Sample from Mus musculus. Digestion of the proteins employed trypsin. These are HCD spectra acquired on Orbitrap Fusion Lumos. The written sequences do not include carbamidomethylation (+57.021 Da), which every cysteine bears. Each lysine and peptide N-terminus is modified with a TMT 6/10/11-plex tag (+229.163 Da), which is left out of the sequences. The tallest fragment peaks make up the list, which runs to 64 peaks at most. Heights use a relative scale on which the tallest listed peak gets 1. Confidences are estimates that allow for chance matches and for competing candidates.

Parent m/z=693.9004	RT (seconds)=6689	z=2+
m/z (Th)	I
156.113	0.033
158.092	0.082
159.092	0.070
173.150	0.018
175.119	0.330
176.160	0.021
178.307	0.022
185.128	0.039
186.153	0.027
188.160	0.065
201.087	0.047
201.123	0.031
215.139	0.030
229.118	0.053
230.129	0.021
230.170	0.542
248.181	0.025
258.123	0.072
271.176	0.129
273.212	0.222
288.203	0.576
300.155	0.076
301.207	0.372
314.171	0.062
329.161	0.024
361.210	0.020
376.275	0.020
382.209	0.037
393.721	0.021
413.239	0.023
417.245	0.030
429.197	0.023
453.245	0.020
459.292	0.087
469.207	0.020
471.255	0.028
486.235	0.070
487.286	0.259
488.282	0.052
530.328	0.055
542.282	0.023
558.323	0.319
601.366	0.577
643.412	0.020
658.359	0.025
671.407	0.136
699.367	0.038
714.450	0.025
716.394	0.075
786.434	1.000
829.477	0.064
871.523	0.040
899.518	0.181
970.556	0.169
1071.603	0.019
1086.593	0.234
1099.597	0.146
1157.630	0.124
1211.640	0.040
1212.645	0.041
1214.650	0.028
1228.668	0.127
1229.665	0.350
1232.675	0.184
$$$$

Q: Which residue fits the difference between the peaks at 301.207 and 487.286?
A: Observed 186.079, residue mass 186.079, matched to tryptophan (W).

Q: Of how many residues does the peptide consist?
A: 10 residues in total.

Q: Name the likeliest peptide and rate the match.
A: AWALDIAELR
Reliability: 99%

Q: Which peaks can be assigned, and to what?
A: 158.092: y(1)-NH3+; 159.092: immonium W; 175.119: y(1)+; 185.128: internal AL; 201.087: internal AE; 201.123: internal LD-CO; 229.118: internal LD; 230.129: internal WA-CO; 230.170: whole tag; 258.123: internal WA; 271.176: y(2)-NH3+; 273.212: a(1)+; 288.203: y(2)+; 300.155: internal ALD; 301.207: b(1)+; 314.171: internal IAE; 413.239: internal ALDI; 417.245: y(3)+; 429.197: internal DIAE; 459.292: a(2)+; 471.255: y(4)-NH3+; 486.235: internal WALD; 487.286: b(2)+; 488.282: y(4)+; 530.328: a(3)+; 558.323: b(3)+; 601.366: y(5)+; 643.412: a(4)+; 671.407: b(4)+; 699.367: y(6)-NH3+; 716.394: y(6)+; 786.434: b(5)+; 829.477: y(7)+; 871.523: a(6)+; 899.518: b(6)+; 970.556: b(7)+; 1071.603: a(8)+; 1086.593: y(9)+; 1099.597: b(8)+

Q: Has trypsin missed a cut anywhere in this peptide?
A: Zero.

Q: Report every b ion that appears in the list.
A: b1, b2, b3, b4, b5, b6, b7 and b8.

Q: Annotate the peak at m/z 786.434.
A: m/z 786.434, ion b(5)+, the first 5 residues (AWALD), charge 1+.

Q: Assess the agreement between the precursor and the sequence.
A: The calculated m/z is 693.9008, so the error is -0.5 ppm.